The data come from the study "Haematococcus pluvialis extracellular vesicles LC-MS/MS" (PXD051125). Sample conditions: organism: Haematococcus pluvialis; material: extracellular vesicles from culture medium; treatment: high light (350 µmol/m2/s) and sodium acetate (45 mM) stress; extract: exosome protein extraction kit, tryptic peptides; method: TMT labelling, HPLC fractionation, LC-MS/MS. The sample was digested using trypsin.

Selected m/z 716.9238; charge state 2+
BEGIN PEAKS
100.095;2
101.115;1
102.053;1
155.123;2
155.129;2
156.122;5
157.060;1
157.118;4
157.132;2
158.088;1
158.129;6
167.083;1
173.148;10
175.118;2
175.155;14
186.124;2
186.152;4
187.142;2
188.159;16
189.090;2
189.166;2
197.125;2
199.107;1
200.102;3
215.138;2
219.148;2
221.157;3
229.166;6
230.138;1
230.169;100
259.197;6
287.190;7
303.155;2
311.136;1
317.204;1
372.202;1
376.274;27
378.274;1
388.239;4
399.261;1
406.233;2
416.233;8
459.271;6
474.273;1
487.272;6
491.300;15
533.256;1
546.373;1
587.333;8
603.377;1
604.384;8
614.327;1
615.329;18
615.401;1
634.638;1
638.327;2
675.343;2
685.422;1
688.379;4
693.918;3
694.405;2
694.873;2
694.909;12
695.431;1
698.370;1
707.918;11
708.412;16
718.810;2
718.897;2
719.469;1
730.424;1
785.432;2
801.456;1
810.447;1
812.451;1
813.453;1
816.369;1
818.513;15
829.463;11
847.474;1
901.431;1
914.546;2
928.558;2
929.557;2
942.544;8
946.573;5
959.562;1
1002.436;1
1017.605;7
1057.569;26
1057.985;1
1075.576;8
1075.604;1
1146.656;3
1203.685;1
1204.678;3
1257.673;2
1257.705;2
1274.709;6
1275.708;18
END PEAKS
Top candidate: [TMT6plex]-GEAQTLLDK[TMT6plex]
Estimated confidence: 99%
Explained intensity: 60%; Cleavages seen: 7 of 8; From protein: ABC transporter domain-containing protein (HaLaN_03677, A0A699YF23); Measured neutral mass: 1431.833 Da
Assignments:
- 376.274: y1
- 491.300: y2
- 604.384: y3
- 818.513: y5
- 946.573: y6
- 1017.605: y7
- 1146.656: y8
- 287.190: b1
- 416.233: b2
- 487.272: b3
- 615.329: b4
- 829.463: b6
- 942.544: b7
- 1057.569: b8
- 474.273: y2-NH3
- 928.558: y6-H2O
- 929.557: y6-NH3
- 698.370: b5-H2O
- 259.197: a1
- 388.239: a2
- 459.271: a3
- 587.333: a4
- 914.546: a7
- 707.918: precursor-H2O^2+
- 708.412: precursor-NH3^2+
- 230.169: intact tag